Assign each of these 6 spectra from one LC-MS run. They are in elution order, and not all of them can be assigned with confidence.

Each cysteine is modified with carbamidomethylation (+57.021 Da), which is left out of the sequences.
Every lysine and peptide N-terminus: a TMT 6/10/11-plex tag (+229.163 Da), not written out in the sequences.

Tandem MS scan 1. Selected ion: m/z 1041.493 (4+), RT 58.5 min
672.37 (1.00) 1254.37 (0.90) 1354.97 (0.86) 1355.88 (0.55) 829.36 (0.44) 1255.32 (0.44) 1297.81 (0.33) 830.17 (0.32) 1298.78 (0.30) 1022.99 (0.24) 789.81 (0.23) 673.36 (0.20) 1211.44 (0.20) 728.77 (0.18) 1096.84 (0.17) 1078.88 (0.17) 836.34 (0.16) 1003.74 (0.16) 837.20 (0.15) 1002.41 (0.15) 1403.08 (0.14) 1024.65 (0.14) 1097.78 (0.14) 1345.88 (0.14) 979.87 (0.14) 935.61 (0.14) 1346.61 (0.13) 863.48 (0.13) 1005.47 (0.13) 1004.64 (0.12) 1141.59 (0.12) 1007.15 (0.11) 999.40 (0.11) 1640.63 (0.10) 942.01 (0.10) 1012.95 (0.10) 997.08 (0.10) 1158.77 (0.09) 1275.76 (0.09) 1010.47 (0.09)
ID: GRSGETSGHSGSFLYQVSTHEQSESSHGWTGPSTRGR [55%]
Peaks accounted for:
672.37 (1.00)[none] 1254.37 (0.90)[none] 1354.97 (0.86)[none] 1355.88 (0.55)[none] 829.36 (0.44)[none] 1255.32 (0.44)[none] 1297.81 (0.33)[none] 830.17 (0.32)[none] 1298.78 (0.30)[none] 1022.99 (0.24)[none] 789.81 (0.23)[none] 673.36 (0.20)[none] 1211.44 (0.20)[y11] 728.77 (0.18)[y20^3] 1096.84 (0.17)[none] 1078.88 (0.17)[none] 836.34 (0.16)[none] 1003.74 (0.16)[none] 837.20 (0.15)[none] 1002.41 (0.15)[none] 1403.08 (0.14)[none] 1024.65 (0.14)[none] 1097.78 (0.14)[none] 1345.88 (0.14)[none] 979.87 (0.14)[none] 935.61 (0.14)[none] 1346.61 (0.13)[none] 863.48 (0.13)[none] 1005.47 (0.13)[none] 1004.64 (0.12)[none] 1141.59 (0.12)[none] 1007.15 (0.11)[none] 999.40 (0.11)[none] 1640.63 (0.10)[none] 942.01 (0.10)[none] 1012.95 (0.10)[none] 997.08 (0.10)[none] 1158.77 (0.09)[none] 1275.76 (0.09)[none] 1010.47 (0.09)[none]

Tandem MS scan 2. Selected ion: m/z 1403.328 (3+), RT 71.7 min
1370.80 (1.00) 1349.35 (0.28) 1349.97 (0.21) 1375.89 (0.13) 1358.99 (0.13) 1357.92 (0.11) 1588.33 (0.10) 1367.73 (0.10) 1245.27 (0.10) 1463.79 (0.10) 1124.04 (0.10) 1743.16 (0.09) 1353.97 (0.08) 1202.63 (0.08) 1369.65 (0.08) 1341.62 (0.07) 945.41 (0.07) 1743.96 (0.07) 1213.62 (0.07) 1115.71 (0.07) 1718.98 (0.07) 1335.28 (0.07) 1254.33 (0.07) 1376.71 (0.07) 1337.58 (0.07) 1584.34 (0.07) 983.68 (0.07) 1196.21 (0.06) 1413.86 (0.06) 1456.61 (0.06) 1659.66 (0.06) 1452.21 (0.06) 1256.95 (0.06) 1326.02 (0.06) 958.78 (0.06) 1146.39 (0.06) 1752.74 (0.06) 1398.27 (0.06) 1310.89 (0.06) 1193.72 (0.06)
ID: ATSRGSNSGM(+15.99)DSNIDLT(+79.97)IVEDEEEESVALEQAQK via the M+1 peak [10%] / ATSRGSNSGM(+15.99)DS(+79.97)NIDLTIVEDEEEESVALEQAQK via the M+1 peak [10%] / ATSRGSNS(+79.97)GM(+15.99)DSNIDLTIVEDEEEESVALEQAQK via the M+1 peak [10%] / ATSRGS(+79.97)NSGM(+15.99)DSNIDLTIVEDEEEESVALEQAQK via the M+1 peak [10%]
The fragments leave the site open.
Peaks accounted for, assuming the first:
1370.80 (1.00)[prec-H3PO4^3] 1349.35 (0.28)[y21^2] 1349.97 (0.21)[none] 1375.89 (0.13)[none] 1358.99 (0.13)[none] 1357.92 (0.11)[none] 1588.33 (0.10)[none] 1367.73 (0.10)[none] 1245.27 (0.10)[b21^2] 1463.79 (0.10)[none] 1124.04 (0.10)[none] 1743.16 (0.09)[none] 1353.97 (0.08)[none] 1202.63 (0.08)[y9] 1369.65 (0.08)[none] 1341.62 (0.07)[none] 945.41 (0.07)[y6] 1743.96 (0.07)[none] 1213.62 (0.07)[none] 1115.71 (0.07)[y8] 1718.98 (0.07)[y13] 1335.28 (0.07)[none] 1254.33 (0.07)[none] 1376.71 (0.07)[none] 1337.58 (0.07)[none] 1584.34 (0.07)[none] 983.68 (0.07)[none] 1196.21 (0.06)[b21-H3PO4^2] 1413.86 (0.06)[none] 1456.61 (0.06)[none] 1659.66 (0.06)[none] 1452.21 (0.06)[none] 1256.95 (0.06)[none] 1326.02 (0.06)[none] 958.78 (0.06)[none] 1146.39 (0.06)[none] 1752.74 (0.06)[b30^2] 1398.27 (0.06)[none] 1310.89 (0.06)[none] 1193.72 (0.06)[none]

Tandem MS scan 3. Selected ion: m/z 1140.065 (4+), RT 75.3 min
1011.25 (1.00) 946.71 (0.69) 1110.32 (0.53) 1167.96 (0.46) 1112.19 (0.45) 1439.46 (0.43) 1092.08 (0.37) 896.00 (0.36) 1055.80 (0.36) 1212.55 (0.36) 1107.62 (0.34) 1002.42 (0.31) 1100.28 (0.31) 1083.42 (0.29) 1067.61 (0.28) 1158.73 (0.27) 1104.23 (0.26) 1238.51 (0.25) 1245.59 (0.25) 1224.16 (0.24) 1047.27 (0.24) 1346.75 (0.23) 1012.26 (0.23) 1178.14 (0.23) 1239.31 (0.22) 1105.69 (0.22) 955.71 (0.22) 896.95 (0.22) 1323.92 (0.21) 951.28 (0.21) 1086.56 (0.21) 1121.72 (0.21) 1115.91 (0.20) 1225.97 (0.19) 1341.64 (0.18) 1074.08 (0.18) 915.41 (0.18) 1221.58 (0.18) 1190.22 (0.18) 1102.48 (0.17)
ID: VSTPPELLQEDQLGEDELAELETPM(+15.99)EAAELDEQREK via the M+1 peak [35%] / VSTPPELLQEDQ(+0.98)LGEDELAELETPM(+15.99)EAAELDEQREK [25%] / VSTPPELLQ(+0.98)EDQLGEDELAELETPM(+15.99)EAAELDEQREK [15%]
Peaks accounted for, assuming the first:
1011.25 (1.00)[y15^2] 946.71 (0.69)[y14^2] 1110.32 (0.53)[none] 1167.96 (0.46)[y18^2] 1112.19 (0.45)[b18^2] 1439.46 (0.43)[y23^2] 1092.08 (0.37)[none] 896.00 (0.36)[y13^2] 1055.80 (0.36)[none] 1212.55 (0.36)[b20^2] 1107.62 (0.34)[none] 1002.42 (0.31)[none] 1100.28 (0.31)[none] 1083.42 (0.29)[none] 1067.61 (0.28)[y16^2] 1158.73 (0.27)[none] 1104.23 (0.26)[none] 1238.51 (0.25)[none] 1245.59 (0.25)[none] 1224.16 (0.24)[y19^2] 1047.27 (0.24)[none] 1346.75 (0.23)[y9] 1012.26 (0.23)[none] 1178.14 (0.23)[none] 1239.31 (0.22)[none] 1105.69 (0.22)[none] 955.71 (0.22)[none] 896.95 (0.22)[none] 1323.92 (0.21)[none] 951.28 (0.21)[none] 1086.56 (0.21)[none] 1121.72 (0.21)[y27^3] 1115.91 (0.20)[none] 1225.97 (0.19)[none] 1341.64 (0.18)[none] 1074.08 (0.18)[none] 915.41 (0.18)[none] 1221.58 (0.18)[none] 1190.22 (0.18)[none] 1102.48 (0.17)[none]

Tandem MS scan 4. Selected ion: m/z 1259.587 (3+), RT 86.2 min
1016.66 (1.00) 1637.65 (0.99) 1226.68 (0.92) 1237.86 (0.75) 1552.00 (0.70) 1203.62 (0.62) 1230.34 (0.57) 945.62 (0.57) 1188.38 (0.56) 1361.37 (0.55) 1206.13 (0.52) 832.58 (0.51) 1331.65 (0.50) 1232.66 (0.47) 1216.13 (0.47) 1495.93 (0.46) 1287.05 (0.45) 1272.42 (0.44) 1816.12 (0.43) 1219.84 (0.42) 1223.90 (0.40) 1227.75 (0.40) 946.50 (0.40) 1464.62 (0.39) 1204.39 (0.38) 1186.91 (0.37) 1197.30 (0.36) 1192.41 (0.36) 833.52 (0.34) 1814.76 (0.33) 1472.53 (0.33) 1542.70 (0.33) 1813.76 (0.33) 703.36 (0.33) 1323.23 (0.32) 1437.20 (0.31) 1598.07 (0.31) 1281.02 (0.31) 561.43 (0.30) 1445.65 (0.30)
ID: GSNS(+79.97)GMDSNIDLTIVEDEEEESVALEQAQK via the M+1 peak [15%] / GS(+79.97)NSGMDSNIDLTIVEDEEEESVALEQAQK via the M+1 peak [15%] / GSNSGMDS(+79.97)NIDLTIVEDEEEESVALEQAQK via the M+1 peak [10%] / GSNSGMDSNIDLT(+79.97)IVEDEEEESVALEQAQK via the M+1 peak [10%]
The fragments leave the site open.
Peaks accounted for, assuming the first:
1016.66 (1.00)[y7] 1637.65 (0.99)[none] 1226.68 (0.92)[prec-H3PO4^3] 1237.86 (0.75)[none] 1552.00 (0.70)[none] 1203.62 (0.62)[none] 1230.34 (0.57)[none] 945.62 (0.57)[y6] 1188.38 (0.56)[none] 1361.37 (0.55)[none] 1206.13 (0.52)[none] 832.58 (0.51)[y5] 1331.65 (0.50)[none] 1232.66 (0.47)[none] 1216.13 (0.47)[none] 1495.93 (0.46)[none] 1287.05 (0.45)[none] 1272.42 (0.44)[b10] 1816.12 (0.43)[none] 1219.84 (0.42)[none] 1223.90 (0.40)[none] 1227.75 (0.40)[none] 946.50 (0.40)[y6 isotope] 1464.62 (0.39)[none] 1204.39 (0.38)[none] 1186.91 (0.37)[none] 1197.30 (0.36)[none] 1192.41 (0.36)[none] 833.52 (0.34)[y5 isotope] 1814.76 (0.33)[b15 isotope] 1472.53 (0.33)[b25^2] 1542.70 (0.33)[none] 1813.76 (0.33)[b15] 703.36 (0.33)[y4] 1323.23 (0.32)[none] 1437.20 (0.31)[none] 1598.07 (0.31)[none] 1281.02 (0.31)[none] 561.43 (0.30)[none] 1445.65 (0.30)[none]

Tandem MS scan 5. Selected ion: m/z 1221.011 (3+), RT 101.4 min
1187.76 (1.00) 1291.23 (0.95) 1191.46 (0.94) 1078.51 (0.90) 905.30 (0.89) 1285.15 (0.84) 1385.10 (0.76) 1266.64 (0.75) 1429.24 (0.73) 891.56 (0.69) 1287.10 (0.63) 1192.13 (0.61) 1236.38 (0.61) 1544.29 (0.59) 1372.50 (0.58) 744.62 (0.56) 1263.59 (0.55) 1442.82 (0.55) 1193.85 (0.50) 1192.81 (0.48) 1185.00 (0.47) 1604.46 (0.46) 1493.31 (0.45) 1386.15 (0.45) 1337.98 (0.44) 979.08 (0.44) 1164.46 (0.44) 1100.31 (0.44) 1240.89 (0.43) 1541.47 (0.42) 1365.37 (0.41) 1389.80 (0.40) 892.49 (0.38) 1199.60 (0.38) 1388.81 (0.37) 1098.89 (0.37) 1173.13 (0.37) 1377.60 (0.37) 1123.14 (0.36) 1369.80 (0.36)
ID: KNAQIGIAMLVSVGNLEEAGESVSFQLQIR via the M+1 peak [45%]
Peaks accounted for:
1187.76 (1.00)[none] 1291.23 (0.95)[none] 1191.46 (0.94)[none] 1078.51 (0.90)[none] 905.30 (0.89)[none] 1285.15 (0.84)[none] 1385.10 (0.76)[none] 1266.64 (0.75)[none] 1429.24 (0.73)[b24^2] 891.56 (0.69)[y7] 1287.10 (0.63)[none] 1192.13 (0.61)[none] 1236.38 (0.61)[none] 1544.29 (0.59)[none] 1372.50 (0.58)[none] 744.62 (0.56)[a3] 1263.59 (0.55)[y11] 1442.82 (0.55)[none] 1193.85 (0.50)[none] 1192.81 (0.48)[none] 1185.00 (0.47)[none] 1604.46 (0.46)[none] 1493.31 (0.45)[none] 1386.15 (0.45)[none] 1337.98 (0.44)[none] 979.08 (0.44)[none] 1164.46 (0.44)[none] 1100.31 (0.44)[none] 1240.89 (0.43)[none] 1541.47 (0.42)[none] 1365.37 (0.41)[none] 1389.80 (0.40)[none] 892.49 (0.38)[y7 isotope] 1199.60 (0.38)[b19^2] 1388.81 (0.37)[none] 1098.89 (0.37)[none] 1173.13 (0.37)[none] 1377.60 (0.37)[none] 1123.14 (0.36)[none] 1369.80 (0.36)[none]

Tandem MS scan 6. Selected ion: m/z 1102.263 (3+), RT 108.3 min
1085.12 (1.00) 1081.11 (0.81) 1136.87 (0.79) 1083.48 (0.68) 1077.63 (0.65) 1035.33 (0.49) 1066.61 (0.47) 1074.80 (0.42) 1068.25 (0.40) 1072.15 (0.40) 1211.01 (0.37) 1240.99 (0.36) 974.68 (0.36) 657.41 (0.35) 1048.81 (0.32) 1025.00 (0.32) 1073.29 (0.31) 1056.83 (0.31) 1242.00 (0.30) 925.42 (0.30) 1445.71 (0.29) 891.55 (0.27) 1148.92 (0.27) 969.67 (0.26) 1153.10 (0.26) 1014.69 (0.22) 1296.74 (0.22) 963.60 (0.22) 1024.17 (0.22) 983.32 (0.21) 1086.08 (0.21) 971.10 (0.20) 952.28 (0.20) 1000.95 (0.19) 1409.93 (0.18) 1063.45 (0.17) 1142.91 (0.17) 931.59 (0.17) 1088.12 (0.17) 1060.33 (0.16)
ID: NAQIGIAMLVSVGNLEEAGESVSFQLQIR via the M+2 peak [60%]
Peaks accounted for:
1085.12 (1.00)[none] 1081.11 (0.81)[none] 1136.87 (0.79)[none] 1083.48 (0.68)[none] 1077.63 (0.65)[y9] 1035.33 (0.49)[none] 1066.61 (0.47)[none] 1074.80 (0.42)[none] 1068.25 (0.40)[none] 1072.15 (0.40)[none] 1211.01 (0.37)[none] 1240.99 (0.36)[none] 974.68 (0.36)[none] 657.41 (0.35)[y5] 1048.81 (0.32)[none] 1025.00 (0.32)[none] 1073.29 (0.31)[none] 1056.83 (0.31)[none] 1242.00 (0.30)[none] 925.42 (0.30)[none] 1445.71 (0.29)[y13-H2O] 891.55 (0.27)[y7] 1148.92 (0.27)[none] 969.67 (0.26)[none] 1153.10 (0.26)[none] 1014.69 (0.22)[none] 1296.74 (0.22)[none] 963.60 (0.22)[none] 1024.17 (0.22)[none] 983.32 (0.21)[none] 1086.08 (0.21)[none] 971.10 (0.20)[none] 952.28 (0.20)[none] 1000.95 (0.19)[none] 1409.93 (0.18)[b12-NH3] 1063.45 (0.17)[none] 1142.91 (0.17)[none] 931.59 (0.17)[none] 1088.12 (0.17)[none] 1060.33 (0.16)[none]

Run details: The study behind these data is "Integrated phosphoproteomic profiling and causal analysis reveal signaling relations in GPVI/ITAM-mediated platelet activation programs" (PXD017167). organism=Homo sapiens. Platelet lysis in deoxycholate, trypsin digestion, anti-pTyr immunoaffinity enrichment then TiO2 phosphopeptide enrichment, TMT 10-plex labeling, 2D reversed-phase LC-MS/MS (SPS-MS3) on Orbitrap Fusion. Sample details: material: washed platelets; clinical group: healthy; extract: phosphotyrosine immunoaffinity enriched peptides. The protease here was trypsin. Fragmentation was carried out by CID, with Orbitrap Fusion ETD as the instrument. Fragment masses are of low resolution, good to about 0.5 m/z.